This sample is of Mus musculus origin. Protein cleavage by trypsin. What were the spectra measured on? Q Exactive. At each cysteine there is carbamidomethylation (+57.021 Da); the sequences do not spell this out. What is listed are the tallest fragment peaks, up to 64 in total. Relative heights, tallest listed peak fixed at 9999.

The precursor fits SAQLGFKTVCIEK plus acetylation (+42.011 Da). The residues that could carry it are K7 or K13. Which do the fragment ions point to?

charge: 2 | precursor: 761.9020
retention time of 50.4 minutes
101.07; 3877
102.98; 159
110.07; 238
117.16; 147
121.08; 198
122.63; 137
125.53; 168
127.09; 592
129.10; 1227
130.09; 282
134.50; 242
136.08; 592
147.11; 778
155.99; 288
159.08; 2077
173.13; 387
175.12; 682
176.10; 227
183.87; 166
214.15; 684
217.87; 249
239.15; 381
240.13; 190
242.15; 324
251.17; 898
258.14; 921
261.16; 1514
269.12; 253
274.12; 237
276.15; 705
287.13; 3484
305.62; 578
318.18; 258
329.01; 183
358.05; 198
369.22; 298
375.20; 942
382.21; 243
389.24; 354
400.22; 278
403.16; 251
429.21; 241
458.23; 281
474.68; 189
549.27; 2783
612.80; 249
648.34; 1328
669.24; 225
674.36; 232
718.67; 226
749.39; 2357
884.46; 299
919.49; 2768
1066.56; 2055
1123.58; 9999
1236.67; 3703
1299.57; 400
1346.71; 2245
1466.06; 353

Checked against y4 at 549.27, y5 at 648.34 and y6 at 749.39: K7 fits, no fit for K13. The site of modification is K7; the peptide is SAQLGFK(+42.01)TVCIEK.

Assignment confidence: 99%
Marked peaks:
m/z 101.07: immonium Q
m/z 129.10: y1-H2O
m/z 130.09: y1-NH3
m/z 147.11: y1
m/z 159.08: b2
m/z 214.15: internal QL-CO
m/z 242.15: internal QL
m/z 258.14: y2-H2O
m/z 269.12: b3-H2O
m/z 274.12: internal CI
m/z 276.15: y2
m/z 287.13: b3
m/z 318.18: internal FK(+42.01)
m/z 375.20: internal GFK(+42.01)
m/z 382.21: b4-H2O
m/z 389.24: y3
m/z 400.22: b4
m/z 403.16: internal CIE
m/z 549.27: y4
m/z 648.34: y5
m/z 749.39: y6
m/z 919.49: y7
m/z 1066.56: y8
m/z 1123.58: y9
m/z 1236.67: y10
m/z 1346.71: y11-H2O